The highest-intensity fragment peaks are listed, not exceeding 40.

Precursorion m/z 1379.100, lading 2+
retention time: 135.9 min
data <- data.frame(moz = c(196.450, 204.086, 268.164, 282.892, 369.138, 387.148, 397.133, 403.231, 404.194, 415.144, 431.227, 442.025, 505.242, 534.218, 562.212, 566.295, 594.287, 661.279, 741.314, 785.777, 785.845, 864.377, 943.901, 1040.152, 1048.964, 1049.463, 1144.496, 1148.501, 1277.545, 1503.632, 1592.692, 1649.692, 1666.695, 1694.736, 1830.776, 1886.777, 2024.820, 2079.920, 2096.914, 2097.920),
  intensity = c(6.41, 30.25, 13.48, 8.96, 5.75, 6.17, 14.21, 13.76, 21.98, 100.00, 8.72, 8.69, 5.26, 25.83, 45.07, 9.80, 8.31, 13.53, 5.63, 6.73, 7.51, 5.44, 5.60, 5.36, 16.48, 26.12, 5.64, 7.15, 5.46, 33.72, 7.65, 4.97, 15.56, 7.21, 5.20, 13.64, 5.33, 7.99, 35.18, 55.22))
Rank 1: [-17.0265]-QSTDFVPLGYYPEEHFTEETPC[+57.0215]K
Probability correct: 99%
Bond coverage: 11 of 22
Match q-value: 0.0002
Fragment ions:
268.164  PLG internal
387.148  a_4
397.133  b_4-H2O
404.194  y_3
415.144  b_4
431.227  PLGY internal
505.242  y_4
534.218  a_5
562.212  b_5
594.287  PLGYY internal
661.279  b_6
741.314  b_7-NH3
864.377  y_7
943.901  y_15++
1048.964  y_17++
1049.463  y_17++ isotope
1148.501  y_9
1277.545  y_10
1503.632  y_12
1666.695  y_13
1886.777  y_15
2096.914  y_17
2097.920  y_17 isotope

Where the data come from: Sample from Sparus aurata. Conditions of this sample: material: skin mucus; treatment: hypoxia. The peptides result from digestion with trypsin. Spectra from Q Exactive.